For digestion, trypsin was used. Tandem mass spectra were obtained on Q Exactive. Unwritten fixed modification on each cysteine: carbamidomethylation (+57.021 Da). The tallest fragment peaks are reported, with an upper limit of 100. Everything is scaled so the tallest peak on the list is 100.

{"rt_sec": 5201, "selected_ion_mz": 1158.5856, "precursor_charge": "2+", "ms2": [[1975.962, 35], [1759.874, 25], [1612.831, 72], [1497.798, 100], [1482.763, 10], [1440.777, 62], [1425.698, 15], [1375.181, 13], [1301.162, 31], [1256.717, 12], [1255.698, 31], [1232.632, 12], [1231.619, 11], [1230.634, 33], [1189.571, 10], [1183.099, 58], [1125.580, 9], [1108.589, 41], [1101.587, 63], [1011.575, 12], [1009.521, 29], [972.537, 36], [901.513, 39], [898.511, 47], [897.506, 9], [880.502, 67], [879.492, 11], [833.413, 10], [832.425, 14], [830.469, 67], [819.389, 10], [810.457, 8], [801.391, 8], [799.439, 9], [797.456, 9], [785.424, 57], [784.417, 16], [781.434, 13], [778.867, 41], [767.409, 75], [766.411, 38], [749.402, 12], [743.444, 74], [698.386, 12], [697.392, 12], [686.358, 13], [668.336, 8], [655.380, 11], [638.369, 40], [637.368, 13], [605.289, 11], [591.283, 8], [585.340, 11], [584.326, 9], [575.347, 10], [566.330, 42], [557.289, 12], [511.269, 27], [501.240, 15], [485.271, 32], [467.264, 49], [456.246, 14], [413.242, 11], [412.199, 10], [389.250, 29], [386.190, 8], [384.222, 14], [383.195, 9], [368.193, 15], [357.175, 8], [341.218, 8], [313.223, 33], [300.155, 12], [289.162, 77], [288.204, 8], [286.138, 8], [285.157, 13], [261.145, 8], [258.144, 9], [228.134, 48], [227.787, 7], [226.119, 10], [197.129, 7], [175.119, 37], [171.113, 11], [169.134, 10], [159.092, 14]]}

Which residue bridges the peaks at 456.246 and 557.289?
Observed difference: 101.043. Matching residue: threonine (T). Residue mass: 101.048.

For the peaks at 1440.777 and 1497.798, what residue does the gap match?
With a residue mass of 57.021, glycine (G) matches the gap of 57.021.

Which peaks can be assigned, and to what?
175.119,y1 +R
288.204,y2 +L
389.250,y3 +T
575.347,y5 +SV
743.444,y7 +PA
830.469,y8 +S
901.513,y9 +A
972.537,y10 +A
1101.587,y11 +E
1230.634,y12 +E
1440.777,y14 +PL
1497.798,y15 +G
749.402,y15^2+
1612.831,y16 +D
1759.874,y17 +F
1975.962,y19 +DT
171.113,b2 +VA
228.134,b3 +G
341.218,b4 +I
456.246,b5 +D
557.289,b6 +T
819.389,b8 +FD
686.358,b7-18
801.391,b8-18
313.223,a4
258.144,int ASV
286.138,int GID
357.175,int AGID
383.195,int DGPL

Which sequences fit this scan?
1) VAGIDTFDGPLEEAASPASVTLR (prob. 0.99)

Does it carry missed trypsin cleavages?
Count: 0.

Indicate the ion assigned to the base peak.
m/z 1497.798 corresponds to y15, i.e. the last 15 residues (GPLEEAASPASVTLR), charge 1+.

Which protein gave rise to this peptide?
sulfate adenylyltransferase (cysN, Q1D9W7), residues 298 to 320.